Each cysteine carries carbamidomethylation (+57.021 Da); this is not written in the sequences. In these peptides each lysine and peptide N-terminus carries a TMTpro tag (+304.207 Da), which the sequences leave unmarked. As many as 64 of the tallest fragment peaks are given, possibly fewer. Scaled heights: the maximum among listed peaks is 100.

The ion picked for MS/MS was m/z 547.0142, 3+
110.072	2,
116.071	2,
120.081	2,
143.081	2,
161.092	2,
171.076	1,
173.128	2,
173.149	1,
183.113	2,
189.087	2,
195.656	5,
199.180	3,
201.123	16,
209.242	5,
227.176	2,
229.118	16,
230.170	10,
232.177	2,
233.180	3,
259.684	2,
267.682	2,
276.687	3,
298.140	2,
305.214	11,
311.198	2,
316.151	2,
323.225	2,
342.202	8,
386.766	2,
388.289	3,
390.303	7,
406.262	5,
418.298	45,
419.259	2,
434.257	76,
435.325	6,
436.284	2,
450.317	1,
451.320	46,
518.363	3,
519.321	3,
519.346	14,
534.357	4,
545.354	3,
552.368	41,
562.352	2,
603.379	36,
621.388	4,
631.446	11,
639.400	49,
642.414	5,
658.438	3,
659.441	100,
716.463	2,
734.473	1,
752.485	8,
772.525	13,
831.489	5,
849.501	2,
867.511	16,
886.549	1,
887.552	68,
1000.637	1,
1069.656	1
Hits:
#1 IQIIDLSTK 0.99
Mods: only the fixed ones; Molecular formula: C62[13C]14H133N13[15N]4O21; Theoretical neutral mass: 1638.0213 Da; Mass error: -0.3 ppm; Intensity explained: 82%; Cleavages seen: 7 of 8; Species: Python bivittatus; Observed mass: 1638.021 Da
Assignments: 161.092: int ST-CO | 171.076: int ST-H2O | 173.128: int LS-CO | 183.113: int LS-H2O | 189.087: int ST | 199.180: int II-CO | 201.123: int LS | 227.176: int II | 229.118: int ID | 267.682: y2-H2O++ | 276.687: y2++ | 298.140: int DLS-H2O | 305.214: tag ion | 311.198: y3-H2O++ | 316.151: int DLS | 342.202: int IID | 390.303: a1+ | 418.298: b1+ | 434.257: y5++ | 451.320: y1+ | 518.363: a2+ | 534.357: y2-H2O+ | 552.368: y2+ | 621.388: y3-H2O+ | 631.446: a3+ | 639.400: y3+ | 642.414: b3-NH3+ | 659.441: b3+ | 734.473: y4-H2O+ | 752.485: y4+ | 772.525: b4+ | 849.501: y5-H2O+ | 867.511: y5+ | 887.552: b5+ | 1000.637: b6+ | 1069.656: b7-H2O+

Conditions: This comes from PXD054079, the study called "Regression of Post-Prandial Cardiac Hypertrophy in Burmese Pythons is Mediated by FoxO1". This sample is of Python bivittatus origin. Experimental condition: material: heart ventricle tissue; mixed: pooled feeding timepoints (TMT multiplex). Enzyme: trypsin. What were the spectra measured on? Q Exactive HF-X. Multiply charged fragments may be listed at their singly charged m/z, since the data were charge-deconvoluted.